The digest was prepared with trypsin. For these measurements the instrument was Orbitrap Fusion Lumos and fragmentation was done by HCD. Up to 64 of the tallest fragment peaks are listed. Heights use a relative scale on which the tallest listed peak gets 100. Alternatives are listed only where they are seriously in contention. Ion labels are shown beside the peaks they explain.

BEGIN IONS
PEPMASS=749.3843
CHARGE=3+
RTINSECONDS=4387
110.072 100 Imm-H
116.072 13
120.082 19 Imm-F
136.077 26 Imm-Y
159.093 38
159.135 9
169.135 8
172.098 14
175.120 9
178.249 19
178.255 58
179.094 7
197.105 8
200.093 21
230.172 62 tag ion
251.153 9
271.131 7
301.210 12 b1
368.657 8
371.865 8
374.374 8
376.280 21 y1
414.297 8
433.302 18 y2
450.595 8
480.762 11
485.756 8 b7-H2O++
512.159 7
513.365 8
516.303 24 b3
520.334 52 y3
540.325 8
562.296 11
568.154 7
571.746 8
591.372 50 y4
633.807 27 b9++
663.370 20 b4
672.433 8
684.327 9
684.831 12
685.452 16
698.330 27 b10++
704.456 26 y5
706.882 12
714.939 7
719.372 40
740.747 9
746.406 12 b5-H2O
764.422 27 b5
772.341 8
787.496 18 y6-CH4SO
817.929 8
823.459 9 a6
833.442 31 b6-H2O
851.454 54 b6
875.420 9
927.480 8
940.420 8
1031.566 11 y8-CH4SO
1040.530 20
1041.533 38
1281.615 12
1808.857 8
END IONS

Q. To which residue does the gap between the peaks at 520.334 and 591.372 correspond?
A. The observed gap, 71.038, agrees with the residue mass of alanine (A), 71.037.

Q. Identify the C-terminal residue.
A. Residue: lysine (K).

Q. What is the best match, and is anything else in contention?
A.
1. [TMT6plex]-ANTFTSHYDEM[Oxidation]IASGK[TMT6plex] (confident, 99%)

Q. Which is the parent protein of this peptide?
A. Metalloenzyme domain protein (Dhaf_0228, B8G0M7), residues 119 to 134.